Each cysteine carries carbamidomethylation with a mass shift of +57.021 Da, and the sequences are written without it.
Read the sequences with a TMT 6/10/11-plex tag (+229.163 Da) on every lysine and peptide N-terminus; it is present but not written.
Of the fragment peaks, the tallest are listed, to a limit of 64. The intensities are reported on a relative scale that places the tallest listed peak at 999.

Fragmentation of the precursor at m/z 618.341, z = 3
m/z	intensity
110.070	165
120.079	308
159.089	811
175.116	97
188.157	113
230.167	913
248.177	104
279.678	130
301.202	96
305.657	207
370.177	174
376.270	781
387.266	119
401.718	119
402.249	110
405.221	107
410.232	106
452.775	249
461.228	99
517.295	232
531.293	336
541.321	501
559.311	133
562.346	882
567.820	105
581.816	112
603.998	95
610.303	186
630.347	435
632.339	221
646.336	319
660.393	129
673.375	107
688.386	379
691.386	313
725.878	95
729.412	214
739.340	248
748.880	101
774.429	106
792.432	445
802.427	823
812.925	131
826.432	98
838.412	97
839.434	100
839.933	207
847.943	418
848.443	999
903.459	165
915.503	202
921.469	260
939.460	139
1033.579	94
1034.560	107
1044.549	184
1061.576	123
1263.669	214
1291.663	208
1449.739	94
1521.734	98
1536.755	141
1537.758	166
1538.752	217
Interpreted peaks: 376.270 y1 +K, 562.346 y2 +W, 691.386 y3 +E, 792.432 y4 +T, 921.469 y5 +E, 1034.560 y6 +L, 301.202 b1 +A, 402.249 b2 +T, 279.678 b3^2 +R, 410.232 b5^2 +FN, 1061.576 b7 +LE, 531.293 b7^2, 581.816 b8^2 +T, 1291.663 b9 +E, 646.336 b9^2, 673.375 y3-H2O, 774.429 y4-H2O, 903.459 y5-H2O, 541.321 b3-NH3, 688.386 b4-NH3, 802.427 b5-NH3, 401.718 b5-NH3^2, 915.503 b6-NH3, 1044.549 b7-NH3, 1033.579 a7, 1263.669 a9, 405.221 TRF internal, 120.079 Imm-F, 159.089 Imm-W, 230.167 whole tag
Best hit: ATRFNLETEWK (0.99)
Formula: C79[13C]8H135N19[15N]2O23
Calculated monoisotopic mass: 1852.0249 Da
Cleavages seen: 9 of 10
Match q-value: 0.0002
Order not shown by the fragments: F4-N5

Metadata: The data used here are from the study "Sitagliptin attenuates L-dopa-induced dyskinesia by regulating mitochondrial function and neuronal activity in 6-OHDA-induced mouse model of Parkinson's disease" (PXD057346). The sample was taken from Mus musculus. Digestion of the proteins employed trypsin. Spectra were acquired by HCD fragmentation; the instrument was Orbitrap Exploris 240.